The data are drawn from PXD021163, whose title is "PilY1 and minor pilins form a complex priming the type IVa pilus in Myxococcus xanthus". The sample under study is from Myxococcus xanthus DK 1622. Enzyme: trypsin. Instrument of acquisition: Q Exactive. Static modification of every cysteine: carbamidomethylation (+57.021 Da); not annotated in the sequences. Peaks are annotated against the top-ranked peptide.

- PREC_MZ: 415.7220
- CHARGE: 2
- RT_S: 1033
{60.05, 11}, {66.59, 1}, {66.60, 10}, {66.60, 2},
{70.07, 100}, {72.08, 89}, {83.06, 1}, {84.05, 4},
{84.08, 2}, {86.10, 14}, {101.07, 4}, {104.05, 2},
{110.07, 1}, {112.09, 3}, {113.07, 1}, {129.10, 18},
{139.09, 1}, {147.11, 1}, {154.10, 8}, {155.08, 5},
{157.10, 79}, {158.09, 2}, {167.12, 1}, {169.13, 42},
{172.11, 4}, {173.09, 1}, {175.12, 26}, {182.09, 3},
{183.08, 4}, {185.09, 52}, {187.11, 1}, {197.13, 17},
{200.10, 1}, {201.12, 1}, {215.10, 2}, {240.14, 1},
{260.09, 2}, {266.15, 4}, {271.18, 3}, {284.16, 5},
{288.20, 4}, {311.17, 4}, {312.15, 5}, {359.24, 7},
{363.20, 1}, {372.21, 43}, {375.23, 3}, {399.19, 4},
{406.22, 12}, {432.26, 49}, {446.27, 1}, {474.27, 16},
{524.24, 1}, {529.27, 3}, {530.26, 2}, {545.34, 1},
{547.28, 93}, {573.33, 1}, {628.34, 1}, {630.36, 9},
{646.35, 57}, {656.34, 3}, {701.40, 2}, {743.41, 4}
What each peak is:
175.12 → y1
288.20 → y2
375.23 → y3
432.26 → y4
547.28 → y5
646.35 → y6
743.41 → y7
372.21 → y7++
185.09 → b2
284.16 → b3
399.19 → b4
158.09 → y1-NH3
271.18 → y2-NH3
529.27 → y5-H2O
530.26 → y5-NH3
628.34 → y6-H2O
363.20 → y7-H2O++
266.15 → b3-H2O
60.05 → a1
157.10 → a2
169.13 → int. PV-CO
187.11 → int. VD-CO
197.13 → int. PV
201.12 → int. SL
215.10 → int. VD
260.09 → int. DGS
312.15 → int. PVD
70.07 → immonium P
72.08 → immonium V
86.10 → immonium L/I
112.09 → immonium R-NH3
Hits:
1. SPVDGSLR, 99%
Chemical formula: C34H59N11O13
Monoisotopic mass: 829.4294 Da
Cleavages seen: 7 of 7
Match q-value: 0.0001
Protein's organism: Myxococcus xanthus
Precursor neutral mass: 829.429 Da
Order not shown by the fragments: none